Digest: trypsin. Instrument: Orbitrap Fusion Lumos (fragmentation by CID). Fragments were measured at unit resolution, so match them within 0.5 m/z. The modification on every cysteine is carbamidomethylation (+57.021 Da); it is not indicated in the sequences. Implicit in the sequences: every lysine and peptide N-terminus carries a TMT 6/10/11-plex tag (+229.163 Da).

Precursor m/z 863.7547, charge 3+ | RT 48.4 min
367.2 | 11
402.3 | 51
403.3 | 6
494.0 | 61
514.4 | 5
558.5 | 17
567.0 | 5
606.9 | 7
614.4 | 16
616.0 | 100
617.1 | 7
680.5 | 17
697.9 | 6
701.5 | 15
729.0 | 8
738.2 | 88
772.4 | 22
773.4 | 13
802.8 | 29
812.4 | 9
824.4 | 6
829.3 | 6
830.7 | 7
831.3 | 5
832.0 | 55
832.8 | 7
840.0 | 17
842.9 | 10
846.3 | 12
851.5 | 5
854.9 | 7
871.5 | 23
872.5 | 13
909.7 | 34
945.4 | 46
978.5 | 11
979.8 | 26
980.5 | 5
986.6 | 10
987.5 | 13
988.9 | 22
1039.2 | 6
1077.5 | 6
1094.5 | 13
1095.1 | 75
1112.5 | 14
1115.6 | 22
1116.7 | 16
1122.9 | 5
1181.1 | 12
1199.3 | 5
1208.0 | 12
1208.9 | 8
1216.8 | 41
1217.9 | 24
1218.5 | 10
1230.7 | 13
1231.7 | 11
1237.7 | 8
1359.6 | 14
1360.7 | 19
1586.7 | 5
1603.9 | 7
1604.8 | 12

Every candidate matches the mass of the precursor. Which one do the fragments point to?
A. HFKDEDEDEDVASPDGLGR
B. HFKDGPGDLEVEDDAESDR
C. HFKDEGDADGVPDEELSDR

(A)

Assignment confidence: confident, 99%
Peak annotations: [(367.2, "b1"), (402.3, "y4"), (403.3, "y4 iso1"), (494.0, "y10 2+ or b4 2+"), (514.4, "b2"), (558.5, "y11 2+ or b5 2+"), (614.4, "y6"), (616.0, "y12 2+ or b6 2+"), (680.5, "y13 2+ or b7 2+"), (701.5, "y7"), (738.2, "y14 2+ or b8 2+"), (772.4, "y8"), (773.4, "y8 iso1"), (802.8, "y15 2+ or b9 2+"), (871.5, "y9 or b3"), (909.7, "b11 2+"), (945.4, "b12 2+"), (986.6, "b4 or y10"), (988.9, "b13 2+"), (1094.5, "b15 2+"), (1112.5, "y18 2+"), (1115.6, "b5 or y11"), (1122.9, "b16 2+"), (1199.3, "b18-H2O 2+"), (1208.0, "b18 2+"), (1230.7, "b6 or y12"), (1359.6, "y13 or b7"), (1603.9, "b9")]